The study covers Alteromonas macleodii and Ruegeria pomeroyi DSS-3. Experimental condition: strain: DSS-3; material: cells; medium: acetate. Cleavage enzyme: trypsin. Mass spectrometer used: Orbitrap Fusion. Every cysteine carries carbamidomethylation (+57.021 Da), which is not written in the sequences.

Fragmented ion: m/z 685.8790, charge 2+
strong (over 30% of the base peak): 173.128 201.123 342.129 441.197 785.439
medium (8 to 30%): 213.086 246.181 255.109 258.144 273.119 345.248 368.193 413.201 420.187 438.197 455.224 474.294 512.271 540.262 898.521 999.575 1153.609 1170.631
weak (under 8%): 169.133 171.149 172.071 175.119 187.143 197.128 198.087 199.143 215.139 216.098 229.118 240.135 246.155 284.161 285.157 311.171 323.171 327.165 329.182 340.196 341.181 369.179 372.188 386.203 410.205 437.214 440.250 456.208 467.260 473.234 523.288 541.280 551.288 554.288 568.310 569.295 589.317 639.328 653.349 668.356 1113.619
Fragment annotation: y2 +VK (246.181), y3 +V (345.248), y4 +E (474.294), y5 +D (589.317), y7 +VP (785.439), y8 +I (898.521), y9 +T (999.575), y10 +N (1113.619), y11 +G (1170.631), b2 +SL (201.123), b3 +G (258.144), b4 +N (372.188), b5 +T (473.234), y11-NH3 (1153.609), b3-H2O (240.135), b5-H2O (455.224), b5-NH3 (456.208), b6-H2O (568.310), b6-NH3 (569.295), b7-NH3 (668.356), a2 (173.128), int. VP-CO (169.133), int. VV-CO (171.149), int. GN (172.071), int. TI-CO (187.143), int. VP (197.128), int. NT-H2O (198.087), int. VV (199.143), int. PD (213.086), int. TI (215.139), int. NT (216.098), int. EV (229.118), int. GNT-H2O (255.109), int. GNT (273.119), int. LGN (285.157), int. NTI-H2O (311.171), int. NTI (329.182), int. PDE (342.129), int. LGNT (386.203), int. VPDE (441.197), int. PDEVV (540.262)
Possible sequences: {"SLGNTIVPDEVVK": "almost certain, 99%"}
Modified residues: none | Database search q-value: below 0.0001 | Source protein: Isoleucine--tRNA ligase (ileS, Q5LNR7) | Position in protein: 653-665 | Protein's organism: Ruegeria pomeroyi | Precursor neutral mass: 1369.743 Da | Order not shown by the fragments: S1-L2, V7-P8, V12-K13